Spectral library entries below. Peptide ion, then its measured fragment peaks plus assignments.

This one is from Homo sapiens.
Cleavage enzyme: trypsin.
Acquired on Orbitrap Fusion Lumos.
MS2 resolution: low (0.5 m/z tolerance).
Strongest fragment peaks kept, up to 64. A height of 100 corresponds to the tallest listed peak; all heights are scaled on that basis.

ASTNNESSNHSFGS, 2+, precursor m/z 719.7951
131.2 19 a2
141.2 11 b2-H2O
145.1 15 y2-H2O
159.1 28 b2
163.1 22 y2
198.2 16
207.2 14
216.2 34
224.2 14
225.2 14
229.1 15
235.2 11
242.2 38 b3-H2O
244.1 13
252.1 12
310.1 15 y3
311.2 12
312.3 13
313.2 13
330.2 11
339.2 15
356.3 11 b4-H2O
398.2 13
408.3 14
425.3 14
426.2 34
454.2 16
468.4 17
471.3 19 b5-NH3
477.5 21
511.4 19
513.4 37
534.3 42 y5
537.3 18
547.4 17
555.3 22
599.4 32 b6-H2O
624.4 22
625.4 23
632.5 38
635.9 23
641.4 21
642.3 24
648.4 22 y6
717.4 17 y7-H2O
735.4 30 y7
736.4 13 y7 M+1
756.5 12
804.4 20 y8-H2O
805.4 14
822.5 100 y8
823.4 38 y8 M+1
933.5 17
934.5 12
951.5 43 y9
952.6 18 y9 M+1
1047.6 11
1048.5 14 y10-NH3
1065.6 49 y10
1066.6 24 y10 M+1
1162.6 14
1179.7 33 y11
1180.6 20 y11 M+1
1280.6 11 y12
Confidence: 0.99

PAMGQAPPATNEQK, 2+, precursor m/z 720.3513
129.1 15 y1-H2O
141.1 13 a2
147.1 6 y1
169.2 34 b2
186.2 4
226.2 6
240.2 6
244.1 8
257.1 7
258.2 8 y2-NH3
272.1 3 a3
300.2 9 b3
317.2 8
354.1 4
357.2 7 b4
374.2 8
388.2 5
392.0 4
404.3 4 y3
414.1 5
442.8 10 y8^2
468.3 7 b5-NH3
478.1 5
481.2 18
485.2 9 b5
528.4 8 a6
539.2 12 b6-NH3
546.0 7
548.5 8
556.3 22 b6
557.3 8 b6 M+1
608.0 6
610.3 9
611.7 6
619.4 9 y5
625.3 7
634.5 6
638.4 7
671.0 6
694.5 6
702.4 9
732.7 5
738.3 5
756.3 5
757.5 4
766.8 4
787.5 15 y7
821.4 5 b9
859.4 5
860.5 4
861.9 5
866.5 7 y8-H2O
867.4 8 y8-NH3
884.5 100 y8
885.5 32 y8 M+1
886.3 4
955.5 23 y9
956.7 8 y9 M+1
967.2 4
1066.6 5 y10-NH3
1083.6 4 y10
1140.6 11 y11
1141.5 4 y11 M+1
1271.7 8 y12
Confidence: 0.99